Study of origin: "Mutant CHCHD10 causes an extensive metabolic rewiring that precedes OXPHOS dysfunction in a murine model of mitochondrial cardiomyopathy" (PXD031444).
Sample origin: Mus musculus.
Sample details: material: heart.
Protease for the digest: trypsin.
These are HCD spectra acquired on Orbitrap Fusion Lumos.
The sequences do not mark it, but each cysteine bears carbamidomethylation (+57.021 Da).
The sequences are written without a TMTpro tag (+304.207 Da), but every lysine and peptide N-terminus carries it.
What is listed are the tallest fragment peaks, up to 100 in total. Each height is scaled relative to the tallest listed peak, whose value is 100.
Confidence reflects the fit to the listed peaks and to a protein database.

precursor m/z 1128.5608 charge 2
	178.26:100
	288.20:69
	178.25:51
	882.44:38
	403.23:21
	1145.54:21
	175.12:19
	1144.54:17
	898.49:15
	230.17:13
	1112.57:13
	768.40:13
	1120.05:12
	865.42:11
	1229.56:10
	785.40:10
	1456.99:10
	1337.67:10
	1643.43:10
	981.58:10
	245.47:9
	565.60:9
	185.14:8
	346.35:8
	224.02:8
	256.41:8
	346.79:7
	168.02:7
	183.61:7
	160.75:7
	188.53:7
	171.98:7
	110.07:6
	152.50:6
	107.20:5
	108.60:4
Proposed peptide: SYETLVDFDNHLDDIR
Certainty: confident, 99%
Mods: only the fixed ones
Elemental formula: C93[13C]7H151N23[15N]2O34
Calculated monoisotopic mass: 2255.1031 Da
Bonds covered: 8 of 15
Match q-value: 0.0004
Measured neutral mass: 2255.107 Da
Interpreted peaks:
  110.07 imm H
  175.12 y1
  288.20 y2
  403.23 y3
  768.40 y6
  785.40 b4
  865.42 y7-NH3
  882.44 y7
  898.49 b5
  1112.57 b7
  1120.05 p-NH3++
  1144.54 y9
  1145.54 y9 13C